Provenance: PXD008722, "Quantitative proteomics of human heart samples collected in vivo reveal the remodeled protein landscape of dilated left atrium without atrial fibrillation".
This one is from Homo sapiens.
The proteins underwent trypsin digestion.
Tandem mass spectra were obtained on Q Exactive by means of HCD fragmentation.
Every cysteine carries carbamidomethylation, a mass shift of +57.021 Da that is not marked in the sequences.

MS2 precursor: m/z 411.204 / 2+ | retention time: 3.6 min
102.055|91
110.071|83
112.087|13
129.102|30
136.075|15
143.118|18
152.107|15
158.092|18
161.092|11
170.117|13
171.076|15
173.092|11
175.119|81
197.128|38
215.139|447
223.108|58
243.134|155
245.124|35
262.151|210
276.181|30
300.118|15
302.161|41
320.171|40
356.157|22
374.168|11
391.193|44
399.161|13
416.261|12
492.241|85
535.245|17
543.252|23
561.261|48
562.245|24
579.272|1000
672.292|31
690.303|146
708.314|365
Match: LESTESR, very high, 99%
Modified residues: none
Molecular formula: C32H56N10O15
Cleavages seen: 6 of 6
Protein match: Prelamin-A/C (LMNA, P02545)
Organism: Homo sapiens
Measured neutral mass: 820.393 Da
Residues the ladder does not order: none
Assignments:
102.055|91 immonium E
110.071|83 ?
112.087|13 immonium R-NH3
129.102|30 ?
136.075|15 ?
143.118|18 ?
152.107|15 ?
158.092|18 y1-NH3
161.092|11 ?
170.117|13 ?
171.076|15 ?
173.092|11 ?
175.119|81 y1
197.128|38 ?
215.139|447 a2
223.108|58 ?
243.134|155 b2
245.124|35 y2-NH3
262.151|210 y2
276.181|30 ?
300.118|15 ?
302.161|41 ?
320.171|40 ?
356.157|22 ?
374.168|11 y3-NH3
391.193|44 y3
399.161|13 ?
416.261|12 ?
492.241|85 y4
535.245|17 ?
543.252|23 ?
561.261|48 y5-H2O
562.245|24 y5-NH3
579.272|1000 y5
672.292|31 ?
690.303|146 y6-H2O
708.314|365 y6